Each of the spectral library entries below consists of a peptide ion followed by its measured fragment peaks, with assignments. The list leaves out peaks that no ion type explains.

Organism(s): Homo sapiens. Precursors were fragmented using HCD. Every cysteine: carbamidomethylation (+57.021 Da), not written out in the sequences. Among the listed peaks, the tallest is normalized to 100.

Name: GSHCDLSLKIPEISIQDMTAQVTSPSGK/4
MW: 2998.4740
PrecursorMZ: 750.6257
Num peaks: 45
215.084 4 int MT-H2O
219.079 5 int DM-CO
227.101 39 int PE
228.132 3 int QV
233.093 3 int MT
244.092 16 int QD
247.073 2 int DM
264.107 4 b3-H2O
282.118 5 b3
291.165 11 y3
329.181 4 y7-H2O^2
340.184 26 int IPE
357.172 9 int IQD
370.207 12 y4-H2O
388.216 100 y4
393.209 11 y8-H2O^2
427.213 4 int PEIS
475.248 63 y5
540.296 5 int PEISI
556.279 17 b10^2
557.173 11 b5
576.295 98 y6
669.324 34 b12^2
675.362 67 y7
725.865 18 b13^2
739.277 11 b7-H2O
757.288 19 b7
760.379 36 b14-H2O^2
769.383 45 b14^2
786.391 26 y8-NH3
803.424 38 y8
816.922 6 b15-H2O^2
825.927 12 b15^2
870.375 33 b8
874.457 50 y9
938.458 4 b17-H2O^2
947.462 35 b17^2
958.474 5 y10-NH3
975.500 32 y10
998.464 16 b9
1055.000 5 b19-NH3^2
1093.542 19 b10-H2O
1106.534 4 y11
1111.544 30 b10
1221.563 15 y12
Probability: 0.99

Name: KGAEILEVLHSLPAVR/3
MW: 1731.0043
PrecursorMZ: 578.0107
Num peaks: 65
110.072 47 immonium H
129.066 6 int GA
158.093 3 y1-NH3
169.098 9 b2-NH3
175.120 23 y1
186.124 3 b2
201.088 4 int AE
215.139 4 int EI-CO
223.156 4 int LH-CO
225.099 7 int HS
240.135 3 b3-NH3
243.134 10 int EI
251.151 16 int LH
257.163 5 b3
258.109 11 int GAE
268.166 4 int PAV
314.172 3 int AEI
320.173 3 int LHS-H2O
338.183 4 int LHS
342.205 5 int LEV
356.219 5 int EIL
368.193 4 b4-H2O
369.178 3 b4-NH3
371.192 7 int GAEI
381.225 18 y7-H2O^2
386.206 3 b4
390.231 20 y7^2
425.252 14 y4-NH3
437.768 5 y8-H2O^2
442.279 59 y4
446.773 3 y8^2
455.287 3 int ILEV
471.294 3 a5
496.307 3 y9^2
499.288 9 b5
538.338 3 y5-NH3
545.820 9 b10^2
555.363 30 y5
560.828 3 y10^2
572.004 6 prec-H2O^3
572.340 8 prec-NH3^3
580.329 11 b11-H2O^2
589.337 5 b11^2
595.342 3 b6-NH3
612.375 8 b6
617.372 5 y11^2
624.383 3 y6-H2O
642.396 100 y6
724.393 8 b7-NH3
741.416 21 b7
761.446 10 y7-H2O
779.455 65 y7
793.460 3 y15-H2O^2
802.460 6 y15^2
812.490 4 a8
823.464 6 b8-NH3
840.486 21 b8
874.528 3 y8-H2O
892.539 26 y8
925.572 3 a9
935.557 3 b9-H2O
953.570 23 b9
991.609 13 y9
1120.651 12 y10
1233.734 8 y11
Probability: 0.99

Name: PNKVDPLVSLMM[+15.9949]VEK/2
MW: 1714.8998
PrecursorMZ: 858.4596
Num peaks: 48
129.103 46 y1-H2O
130.087 8 y1-NH3
147.113 17 y1
183.150 6 int PL-CO
184.109 9 a2
195.078 10 b2-NH3
201.124 25 int SL
211.145 8 int PL
212.104 72 b2
213.088 5 int DP
217.138 30 int LM-CO
243.146 20 int NK
245.132 21 int LM
258.146 19 y2-H2O
276.157 9 y2
310.216 5 int PLV
322.190 5 b3-H2O
323.172 38 b3-NH3
340.200 42 b3
342.217 9 int NKV
343.197 29 int KVD
375.224 9 y3
376.156 5 int M[+15.9949]VE
421.258 40 b4-H2O
422.247 19 b4-NH3
439.269 92 b4
457.241 7 int NKVD
458.260 18 y4-CH4SO
522.260 6 y4
536.275 5 b5-H2O
537.270 23 b5-NH3
554.294 82 b5
589.303 18 y5-CH4SO
653.296 14 y5
752.908 10 y13^2
764.427 6 b7
789.417 40 y7-CH4SO
853.421 25 y7
863.496 8 b8
888.491 9 y8-CH4SO
952.496 23 y8
1098.626 100 y10-CH4SO
1144.612 8 y10-H2O
1162.625 89 y10
1213.657 43 y11-CH4SO
1277.653 28 y11
1312.729 22 y12-CH4SO
1376.728 17 y12
Probability: 0.95